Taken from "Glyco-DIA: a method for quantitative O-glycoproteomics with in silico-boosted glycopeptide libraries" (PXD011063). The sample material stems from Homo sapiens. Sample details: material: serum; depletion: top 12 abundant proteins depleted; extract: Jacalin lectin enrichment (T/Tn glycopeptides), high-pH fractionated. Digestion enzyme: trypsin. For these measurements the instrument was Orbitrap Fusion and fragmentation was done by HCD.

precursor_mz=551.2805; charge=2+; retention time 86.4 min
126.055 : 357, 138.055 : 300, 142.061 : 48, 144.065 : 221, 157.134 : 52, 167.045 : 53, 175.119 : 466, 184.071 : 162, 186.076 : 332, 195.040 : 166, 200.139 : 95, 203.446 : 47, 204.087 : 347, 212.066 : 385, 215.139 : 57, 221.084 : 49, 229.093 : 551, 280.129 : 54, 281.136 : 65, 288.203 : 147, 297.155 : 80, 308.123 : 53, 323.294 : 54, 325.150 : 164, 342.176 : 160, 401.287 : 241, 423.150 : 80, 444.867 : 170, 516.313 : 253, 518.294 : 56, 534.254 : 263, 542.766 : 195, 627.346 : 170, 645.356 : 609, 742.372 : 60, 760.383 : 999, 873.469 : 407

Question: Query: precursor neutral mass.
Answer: That works out to 1100.546 Da: (m/z − 1.00728) × 2.

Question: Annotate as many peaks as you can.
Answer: 175.119 (y1 +R), 288.203 (y2 +I), 401.287 (y3 +L), 516.313 (y4 +D), 645.356 (y5 +E), 760.383 (y6 +D), 873.469 (y7 +L), 229.093 (b2 +NN), 342.176 (b3 +L), 627.346 (y5-H2O), 742.372 (y6-H2O), 212.066 (b2-NH3), 325.150 (b3-NH3), 542.766 (parent-NH3 2+)

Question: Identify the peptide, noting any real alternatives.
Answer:
#1 NNLDEDLIR, probability 99%

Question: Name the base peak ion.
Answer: m/z 760.383 is identified as y6, representing the last 6 residues (DEDLIR), charge 1+.

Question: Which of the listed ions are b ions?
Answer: b2 and b3.

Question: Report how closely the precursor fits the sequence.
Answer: The m/z calculates to 551.2804, so the error is +0.2 ppm.

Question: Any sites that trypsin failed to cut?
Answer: Missed sites: 0.